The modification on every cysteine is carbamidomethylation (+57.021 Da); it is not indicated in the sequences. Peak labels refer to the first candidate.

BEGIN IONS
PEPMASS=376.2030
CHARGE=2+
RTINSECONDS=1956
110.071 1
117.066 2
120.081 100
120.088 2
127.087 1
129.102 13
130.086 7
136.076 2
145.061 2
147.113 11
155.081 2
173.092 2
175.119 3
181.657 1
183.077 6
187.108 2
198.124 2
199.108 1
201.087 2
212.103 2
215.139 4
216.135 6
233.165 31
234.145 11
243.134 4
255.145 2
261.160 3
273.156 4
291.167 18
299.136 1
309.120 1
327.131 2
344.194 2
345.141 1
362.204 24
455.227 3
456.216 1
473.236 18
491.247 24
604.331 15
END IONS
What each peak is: 117.066 = int GS-CO, 120.081 = imm. F, 129.102 = y_1-H2O+, 130.086 = y_1-NH3+, 145.061 = int GS, 147.113 = y_1+, 173.092 = y_4-NH3++, 183.077 = int EA-H2O, 201.087 = int EA, 215.139 = int LE-CO, 216.135 = y_2-H2O+, 233.165 = a_2+, 234.145 = y_2+, 243.134 = int LE, 261.160 = b_2+, 273.156 = y_3-H2O+, 291.167 = y_3+, 344.194 = y_4-H2O+, 345.141 = int EAGS, 362.204 = y_4+, 473.236 = y_5-H2O+, 491.247 = y_5+, 604.331 = y_6+
Possible identities:
#1 FLEAGSK 99%
Modifications: none; Chemical formula: C34H54N8O11; Calculated mass: 750.3912 Da; Error: +0.3 ppm; Bond coverage: 6 of 6; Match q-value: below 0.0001; Protein's organism: Mycobacterium tuberculosis; Order taken from the database: none

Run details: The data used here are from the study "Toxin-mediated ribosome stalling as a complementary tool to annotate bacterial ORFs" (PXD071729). organism=Mycobacterium tuberculosis H37Rv. Digested with trypsin. The instrument in this experiment was Orbitrap Eclipse.